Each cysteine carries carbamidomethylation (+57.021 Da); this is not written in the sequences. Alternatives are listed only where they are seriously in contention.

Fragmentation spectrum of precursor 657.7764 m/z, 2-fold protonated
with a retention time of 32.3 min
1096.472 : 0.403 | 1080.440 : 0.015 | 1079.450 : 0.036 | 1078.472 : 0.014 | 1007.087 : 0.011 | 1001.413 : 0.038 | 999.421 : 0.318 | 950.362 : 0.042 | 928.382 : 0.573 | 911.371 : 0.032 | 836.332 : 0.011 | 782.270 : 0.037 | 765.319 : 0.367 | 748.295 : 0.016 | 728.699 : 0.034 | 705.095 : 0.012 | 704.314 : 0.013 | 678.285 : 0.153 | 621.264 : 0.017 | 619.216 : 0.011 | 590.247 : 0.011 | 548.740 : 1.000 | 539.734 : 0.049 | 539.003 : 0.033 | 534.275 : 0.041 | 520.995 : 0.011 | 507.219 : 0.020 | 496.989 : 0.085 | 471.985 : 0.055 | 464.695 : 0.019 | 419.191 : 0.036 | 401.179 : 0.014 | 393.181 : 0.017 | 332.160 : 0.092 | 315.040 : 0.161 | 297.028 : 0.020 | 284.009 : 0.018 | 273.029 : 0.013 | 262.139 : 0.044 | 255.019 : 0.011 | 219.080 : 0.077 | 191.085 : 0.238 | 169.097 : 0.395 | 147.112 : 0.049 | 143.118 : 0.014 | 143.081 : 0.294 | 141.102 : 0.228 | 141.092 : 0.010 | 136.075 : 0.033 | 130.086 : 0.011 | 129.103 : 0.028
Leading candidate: SMPAYSGNNMDK
Probability correct: 99%
PTMs: none
Monoisotopic mass: 1313.5380 Da
Share of listed intensity explained: 80%
Backbone bonds with an ion: 10 of 11
Protein match: Plasma membrane ascorbate-dependent reductase CYBRD1 (CYBRD1, Q53TN4)
Location: 248-259
Precursor neutral mass: 1313.538 Da
What each peak is: 147.11 y1 +K, 262.14 y2 +D, 393.18 y3 +M, 507.22 y4 +N, 621.26 y5 +N, 678.29 y6 +G, 765.32 y7 +S, 928.38 y8 +Y, 464.70 y8^2, 999.42 y9 +A, 1096.47 y10 +P, 548.74 y10^2, 219.08 b2 +SM, 129.10 y1-18, 130.09 y1-17, 748.30 y7-17, 1078.47 y10-18, 1079.45 y10-17, 539.73 y10-18^2, 191.09 a2, 141.10 int(PA-28), 169.10 int(PA), 332.16 int(PAY), 419.19 int(PAYS), 136.08 imm(Y)

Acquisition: The origin of the sample is Homo sapiens. Peptides were fragmented with HCD.